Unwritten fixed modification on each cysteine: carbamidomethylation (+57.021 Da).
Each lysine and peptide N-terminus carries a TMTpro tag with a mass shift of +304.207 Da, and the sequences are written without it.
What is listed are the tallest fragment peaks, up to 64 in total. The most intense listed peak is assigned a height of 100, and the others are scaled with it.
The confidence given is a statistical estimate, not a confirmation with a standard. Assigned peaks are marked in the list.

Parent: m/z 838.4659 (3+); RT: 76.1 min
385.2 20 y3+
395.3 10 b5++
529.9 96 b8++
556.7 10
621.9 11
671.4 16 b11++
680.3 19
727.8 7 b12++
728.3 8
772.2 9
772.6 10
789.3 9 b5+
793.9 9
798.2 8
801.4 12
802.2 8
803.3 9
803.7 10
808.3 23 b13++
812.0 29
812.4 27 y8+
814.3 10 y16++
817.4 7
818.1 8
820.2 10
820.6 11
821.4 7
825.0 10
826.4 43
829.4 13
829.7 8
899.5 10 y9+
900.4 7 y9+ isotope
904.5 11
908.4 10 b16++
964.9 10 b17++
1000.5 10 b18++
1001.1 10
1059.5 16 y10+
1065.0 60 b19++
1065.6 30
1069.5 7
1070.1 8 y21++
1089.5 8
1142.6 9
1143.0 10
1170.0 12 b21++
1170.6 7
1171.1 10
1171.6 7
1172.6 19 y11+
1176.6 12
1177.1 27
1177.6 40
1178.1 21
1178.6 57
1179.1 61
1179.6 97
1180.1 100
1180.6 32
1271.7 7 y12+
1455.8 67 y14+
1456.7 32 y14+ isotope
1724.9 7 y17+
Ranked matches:
1. ASVARPGDALVLCSGGLAEPLR	0.99
PTMs: only the fixed ones
Formula: C102[13C]7H186N30[15N]2O33S
Precursor error: +0.1 ppm
Matched intensity: 37%
Organism: Streptomyces formicae
Measured neutral mass: 2512.376 Da

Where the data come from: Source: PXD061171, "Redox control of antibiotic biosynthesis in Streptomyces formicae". Species of origin: Streptomyces formicae. Conditions of this sample: material: whole-cell biomass; medium: SFM agar; time: 5 days growth. Peptides were generated by digestion with trypsin. Spectra from Orbitrap Eclipse, fragmentation method CID. Fragments were measured at unit resolution, so match them within 0.5 m/z.